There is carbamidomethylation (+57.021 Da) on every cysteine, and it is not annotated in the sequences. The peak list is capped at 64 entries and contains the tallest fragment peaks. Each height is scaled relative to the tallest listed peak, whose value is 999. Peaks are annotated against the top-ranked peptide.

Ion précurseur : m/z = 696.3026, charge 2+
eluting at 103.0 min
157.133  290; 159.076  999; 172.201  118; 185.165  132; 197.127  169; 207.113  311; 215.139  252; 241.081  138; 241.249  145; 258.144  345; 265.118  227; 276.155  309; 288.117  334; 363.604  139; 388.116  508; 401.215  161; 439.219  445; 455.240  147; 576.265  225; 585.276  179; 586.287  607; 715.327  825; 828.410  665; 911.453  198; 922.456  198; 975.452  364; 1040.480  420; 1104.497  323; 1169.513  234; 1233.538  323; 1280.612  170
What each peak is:
y2 +EK 276.155
y3 +Y 439.219
y4 +F 586.287
y5 +E 715.327
y6 +I 828.410
y7 +M[Oxidation] 975.452
y8 +E 1104.497
y9 +E 1233.538
b2 +SA 159.076
b3 +E 288.117
y2-H2O 258.144
y7-CH4SO 911.453
Assignment: SAEEM[Oxidation]IEFYEK
Match probability: 0.99
Modified residues: oxidation on M5; Formula: C61H90N12O23S; Calculated monoisotopic mass: 1390.5962 Da; Explained intensity: 58%; Protein: Enolase (eno, O66778); Protein's organism: Aquifex aeolicus; Residues whose order the peaks leave open: S1-A2, E10-K11

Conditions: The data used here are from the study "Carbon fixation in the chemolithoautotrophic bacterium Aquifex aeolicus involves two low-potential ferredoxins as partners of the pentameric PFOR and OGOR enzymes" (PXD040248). The biological material was derived from Aquifex aeolicus. Shotgun proteomic profiling of the chemolithoautotrophic hyperthermophile Aquifex aeolicus grown on hydrogen, thiosulfate and CO2, to check which carbon fixation enzymes (reverse TCA cycle, putative Wood-Ljungdahl-like pathway) are produced. These two runs are duplicate total-protein extracts prepared with the S-Trap method; there is no experimental contrast. Experimental condition: strain: VF5; material: cells; medium: SME mineral medium with H2/CO2 and thiosulfate; time: late exponential phase; extract: soluble fraction. Proteolysis: trypsin. Instrument = Q Exactive; fragmentation = HCD.